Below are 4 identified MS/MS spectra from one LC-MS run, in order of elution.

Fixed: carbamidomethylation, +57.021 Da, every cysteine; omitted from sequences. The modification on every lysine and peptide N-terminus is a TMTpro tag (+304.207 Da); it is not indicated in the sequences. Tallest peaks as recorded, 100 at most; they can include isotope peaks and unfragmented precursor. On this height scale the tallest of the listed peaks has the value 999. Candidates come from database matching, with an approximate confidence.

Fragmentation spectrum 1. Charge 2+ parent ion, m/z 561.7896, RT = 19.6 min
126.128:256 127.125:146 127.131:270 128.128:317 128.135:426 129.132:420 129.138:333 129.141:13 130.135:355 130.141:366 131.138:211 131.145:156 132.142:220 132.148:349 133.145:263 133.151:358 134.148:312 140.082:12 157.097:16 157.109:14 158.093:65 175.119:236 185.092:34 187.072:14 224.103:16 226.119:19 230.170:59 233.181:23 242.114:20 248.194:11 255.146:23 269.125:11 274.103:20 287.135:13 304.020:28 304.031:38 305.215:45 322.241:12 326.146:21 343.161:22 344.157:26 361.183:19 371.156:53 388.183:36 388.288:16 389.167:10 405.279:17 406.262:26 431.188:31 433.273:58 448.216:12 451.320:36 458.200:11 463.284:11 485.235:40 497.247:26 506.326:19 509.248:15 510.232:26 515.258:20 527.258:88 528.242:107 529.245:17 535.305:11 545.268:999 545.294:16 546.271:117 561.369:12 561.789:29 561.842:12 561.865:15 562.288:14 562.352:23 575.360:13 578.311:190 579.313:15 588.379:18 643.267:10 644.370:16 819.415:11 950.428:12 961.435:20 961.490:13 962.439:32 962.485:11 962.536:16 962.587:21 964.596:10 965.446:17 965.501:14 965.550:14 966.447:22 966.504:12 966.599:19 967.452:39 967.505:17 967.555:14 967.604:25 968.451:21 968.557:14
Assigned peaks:
y(1) +R 175.12
y(3) +GE 361.18
y(4) +S 448.22
y(5) +P 545.27
b(1) +T 406.26
b(2) +G 463.28
b(3) +D 578.31
b(6) +PSG 819.42
y(1)-H2O 157.11
y(1)-NH3 158.09
y(2)-NH3 287.14
y(3)-NH3 344.16
y(4)-NH3 431.19
y(5)-H2O 527.26
y(5)-NH3 528.24
y(6)-NH3 643.27
p++ 561.79
internal-PS-CO 157.10
internal-PS 185.09
internal-GE 187.07
internal-PSG-H2O 224.10
internal-PSG 242.11
internal-SGE 274.10
internal-PSGE 371.16
whole tag 305.22
reporter 126.13
reporter 127.13
reporter 127.13
reporter 128.13
reporter 128.14
reporter 129.13
reporter 129.14
reporter 129.14
reporter 130.14
reporter 130.14
reporter 131.14
reporter 131.15
reporter 132.14
reporter 132.15
reporter 133.15
reporter 133.15
reporter 134.15
y(5)-NH3 isotope 529.25
y(5) isotope 546.27
p++ isotope 562.29
b(3) isotope 579.31
Rank 1: TGDPSGER [0.99]
Explained intensity: 86%

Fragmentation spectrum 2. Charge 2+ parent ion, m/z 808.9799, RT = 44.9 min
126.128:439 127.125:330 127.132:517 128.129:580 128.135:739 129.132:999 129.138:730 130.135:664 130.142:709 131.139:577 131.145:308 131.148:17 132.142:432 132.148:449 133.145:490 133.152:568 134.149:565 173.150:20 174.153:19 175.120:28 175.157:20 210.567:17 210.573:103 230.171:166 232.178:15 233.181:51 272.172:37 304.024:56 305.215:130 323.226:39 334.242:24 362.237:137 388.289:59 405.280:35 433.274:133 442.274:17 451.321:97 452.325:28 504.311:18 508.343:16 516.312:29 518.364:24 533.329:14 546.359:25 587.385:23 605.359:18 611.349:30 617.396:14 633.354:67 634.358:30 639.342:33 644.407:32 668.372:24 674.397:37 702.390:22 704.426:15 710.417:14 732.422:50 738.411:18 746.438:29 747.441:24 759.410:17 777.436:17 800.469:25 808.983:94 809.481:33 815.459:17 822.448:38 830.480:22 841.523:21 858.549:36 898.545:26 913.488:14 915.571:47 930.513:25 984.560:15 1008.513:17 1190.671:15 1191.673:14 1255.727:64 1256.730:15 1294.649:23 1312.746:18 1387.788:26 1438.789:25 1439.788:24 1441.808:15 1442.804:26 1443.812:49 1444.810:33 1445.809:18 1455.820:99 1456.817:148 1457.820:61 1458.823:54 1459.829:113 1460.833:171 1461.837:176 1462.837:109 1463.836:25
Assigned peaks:
y(1) +R 175.12
y(2) +P 272.17
y(5) +PGK 858.55
y(6) +G 915.57
y(9) +PGW 1255.73
b(1) +G 362.24
b(3) +PG 516.31
b(4) +W 702.39
b(5) +G 759.41
b(7) +PG 913.49
y(5)-NH3 841.52
y(6)-NH3 898.55
a(1) 334.24
a(4) 674.40
p-NH3++ 800.47
p++ 808.98
whole tag 305.22
reporter 126.13
reporter 127.13
reporter 127.13
reporter 128.13
reporter 128.14
reporter 129.13
reporter 129.14
reporter 130.14
reporter 130.14
reporter 131.14
reporter 131.15
reporter 131.15
reporter 132.14
reporter 132.15
reporter 133.15
reporter 133.15
reporter 134.15
p++ isotope 809.48
y(9) isotope 1256.73
Rank 1: GPGWGPGKPR [0.99]
Explained intensity: 78%

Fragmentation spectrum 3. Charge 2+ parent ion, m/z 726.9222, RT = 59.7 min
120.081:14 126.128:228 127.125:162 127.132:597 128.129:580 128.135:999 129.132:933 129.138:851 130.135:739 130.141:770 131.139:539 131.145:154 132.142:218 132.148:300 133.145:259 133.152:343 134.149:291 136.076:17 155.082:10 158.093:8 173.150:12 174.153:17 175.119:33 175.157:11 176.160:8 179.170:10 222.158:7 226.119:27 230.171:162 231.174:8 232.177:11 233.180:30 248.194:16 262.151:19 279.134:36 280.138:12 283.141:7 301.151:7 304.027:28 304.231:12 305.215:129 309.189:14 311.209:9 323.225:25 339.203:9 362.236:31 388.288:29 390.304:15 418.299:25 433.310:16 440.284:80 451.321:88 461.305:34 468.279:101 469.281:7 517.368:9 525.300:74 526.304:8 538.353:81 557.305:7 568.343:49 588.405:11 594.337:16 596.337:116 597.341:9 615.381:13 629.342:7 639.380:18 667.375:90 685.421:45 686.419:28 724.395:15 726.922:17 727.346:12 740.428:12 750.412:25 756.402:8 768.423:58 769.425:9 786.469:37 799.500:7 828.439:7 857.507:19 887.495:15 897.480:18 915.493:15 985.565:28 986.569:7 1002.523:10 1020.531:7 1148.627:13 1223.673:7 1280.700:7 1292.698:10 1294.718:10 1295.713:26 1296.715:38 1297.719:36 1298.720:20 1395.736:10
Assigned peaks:
y(1) +K 451.32
y(2) +S 538.35
y(3) +F 685.42
y(4) +T 786.47
y(5) +A 857.51
y(7) +GA 985.57
b(1) +Y 468.28
b(2) +G 525.30
b(3) +A 596.34
b(4) +A 667.38
b(5) +T 768.42
b(6) +F 915.49
b(7) +S 1002.52
y(1)-H2O 433.31
b(5)-H2O 750.41
b(6)-H2O 897.48
a(1) 440.28
a(3) 568.34
a(4) 639.38
a(5) 740.43
a(6) 887.50
p++ 726.92
internal-GAAT 301.15
imm(F) 120.08
imm(Y) 136.08
whole tag 305.22
reporter 126.13
reporter 127.13
reporter 127.13
reporter 128.13
reporter 128.14
reporter 129.13
reporter 129.14
reporter 130.14
reporter 130.14
reporter 131.14
reporter 131.15
reporter 132.14
reporter 132.15
reporter 133.15
reporter 133.15
reporter 134.15
b(1) isotope 469.28
b(2) isotope 526.30
b(3) isotope 597.34
y(3) isotope 686.42
b(5) isotope 769.43
y(7) isotope 986.57
Rank 1: YGAATFSK [0.99]
Explained intensity: 90%

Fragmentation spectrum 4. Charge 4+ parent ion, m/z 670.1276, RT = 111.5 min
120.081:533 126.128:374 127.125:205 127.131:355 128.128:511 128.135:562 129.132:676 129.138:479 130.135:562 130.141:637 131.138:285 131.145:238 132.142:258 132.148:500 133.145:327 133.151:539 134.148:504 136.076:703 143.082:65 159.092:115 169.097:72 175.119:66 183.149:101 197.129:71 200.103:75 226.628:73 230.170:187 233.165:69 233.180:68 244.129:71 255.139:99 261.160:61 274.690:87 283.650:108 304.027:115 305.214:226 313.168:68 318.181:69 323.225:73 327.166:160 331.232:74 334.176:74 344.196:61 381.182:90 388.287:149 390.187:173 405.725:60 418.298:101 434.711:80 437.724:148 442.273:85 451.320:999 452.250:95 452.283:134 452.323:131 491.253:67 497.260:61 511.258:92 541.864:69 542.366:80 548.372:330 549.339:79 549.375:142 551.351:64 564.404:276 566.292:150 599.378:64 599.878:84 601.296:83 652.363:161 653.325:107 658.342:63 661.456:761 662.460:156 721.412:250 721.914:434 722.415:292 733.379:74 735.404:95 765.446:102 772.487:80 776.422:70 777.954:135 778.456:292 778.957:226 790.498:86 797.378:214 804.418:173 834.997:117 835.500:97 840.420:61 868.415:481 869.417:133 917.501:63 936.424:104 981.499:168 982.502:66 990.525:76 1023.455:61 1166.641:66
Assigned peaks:
y(1) +K 451.32
y(2) +L 564.40
y(3) +P 661.46
y(3)++ 331.23
b(1) +M(+15.99) 452.25
b(3) +GG 566.29
b(4) +S 653.33
b(6) +SG 797.38
b(7) +A 868.42
b(8) +L 981.50
y(4)-NH3 772.49
y(9)-H2O++ 599.88
b(6)-CH4SO 733.38
b(7)-CH4SO 804.42
b(8)-CH4SO 917.50
a(7) 840.42
internal-TAA 244.13
internal-GLF 318.18
internal-LYG 334.18
imm(F) 120.08
imm(Y) 136.08
whole tag 305.21
reporter 126.13
reporter 127.13
reporter 127.13
reporter 128.13
reporter 128.14
reporter 129.13
reporter 129.14
reporter 130.14
reporter 130.14
reporter 131.14
reporter 131.15
reporter 132.14
reporter 132.15
reporter 133.15
reporter 133.15
reporter 134.15
y(1) isotope 452.32
y(3) isotope 662.46
b(7) isotope 869.42
b(8) isotope 982.50
Rank 1: M(+15.99)GGSSGALYGLFLTAAAQPLK [0.99]
Explained intensity: 66%

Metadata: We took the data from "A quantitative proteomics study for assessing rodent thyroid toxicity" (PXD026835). Organism(s): Rattus norvegicus. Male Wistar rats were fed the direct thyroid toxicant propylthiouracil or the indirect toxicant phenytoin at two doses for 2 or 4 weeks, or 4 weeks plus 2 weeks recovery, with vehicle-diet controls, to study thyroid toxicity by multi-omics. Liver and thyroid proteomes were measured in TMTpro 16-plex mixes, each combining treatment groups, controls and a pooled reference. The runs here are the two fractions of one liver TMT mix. Recorded for this sample: strain: Wistar (RjHan:WI), male; material: liver; fraction: 1. The digesting enzyme was trypsin. Fragmentation was carried out by HCD, with Q Exactive HF as the instrument.